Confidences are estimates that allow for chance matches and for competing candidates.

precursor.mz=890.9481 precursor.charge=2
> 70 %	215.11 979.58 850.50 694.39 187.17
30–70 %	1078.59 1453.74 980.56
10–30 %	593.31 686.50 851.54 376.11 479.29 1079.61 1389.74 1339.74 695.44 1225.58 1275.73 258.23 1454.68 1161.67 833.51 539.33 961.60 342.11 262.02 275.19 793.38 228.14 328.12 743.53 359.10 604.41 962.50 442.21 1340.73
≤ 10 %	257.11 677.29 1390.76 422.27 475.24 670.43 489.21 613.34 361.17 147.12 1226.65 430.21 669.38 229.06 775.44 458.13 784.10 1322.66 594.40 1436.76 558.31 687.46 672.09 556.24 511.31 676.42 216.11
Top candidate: TLINNM(ox)VEGVTNGFQK - very high, 99%
Modified residues: oxidation on M6 | Precursor mass error: -0.5 ppm | Bond coverage: 14 of 15 | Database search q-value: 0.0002 | Protein's organism: Ruminiclostridium cellulolyticum | Neutral mass: 1779.882 Da
Fragment assignments: b2+ at 215.11 | y9+ at 979.58 | y8+ at 850.50 | y6+ at 694.39 | a2+ at 187.17 | y10+ at 1078.59 | y13+ at 1453.74 | y9+ isotope at 980.56 | y5+ at 593.31 | b6-NH3+ at 686.50 | y8+ isotope at 851.54 | y4+ at 479.29 | y10+ isotope at 1079.61 | y12+ at 1339.74 | y6+ isotope at 695.44 | y11+ at 1225.58 | y2-NH3+ at 258.23 | y13+ isotope at 1454.68 | y8-NH3+ at 833.51 | b5-NH3+ at 539.33 | y9-H2O+ at 961.60 | y2+ at 275.19 | y7+ at 793.38 | b3+ at 328.12 | y11-H2O++ at 604.41 | b4+ at 442.21 | y12+ isotope at 1340.73 | y2-H2O+ at 257.11 | y6-NH3+ at 677.29 | y3+ at 422.27 | y12++ at 670.43 | y11++ at 613.34 | y1+ at 147.12 | y11+ isotope at 1226.65 | y7-H2O+ at 775.44 | y14++ at 784.10 | y12-NH3+ at 1322.66 | y5+ isotope at 594.40 | y13-NH3+ at 1436.76 | b6-NH3+ isotope at 687.46 | b5+ at 556.24 | y6-H2O+ at 676.42

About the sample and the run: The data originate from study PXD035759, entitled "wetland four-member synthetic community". Sample details: organism: Ruminiclostridium cellulolyticum + Desulfovibrio vulgaris + Methanospirillum hungatei + Methanosaeta concilii; strain: H10 + Hildenborough + JF-1 + GP6; material: cells (quad-culture cell pellet); medium: modified VM medium with 10 g/L cellulose. Digest: trypsin. The spectra come from LTQ Orbitrap Elite, and fragmentation was by HCD. Low-resolution MS/MS; allow 0.5 m/z on fragment masses.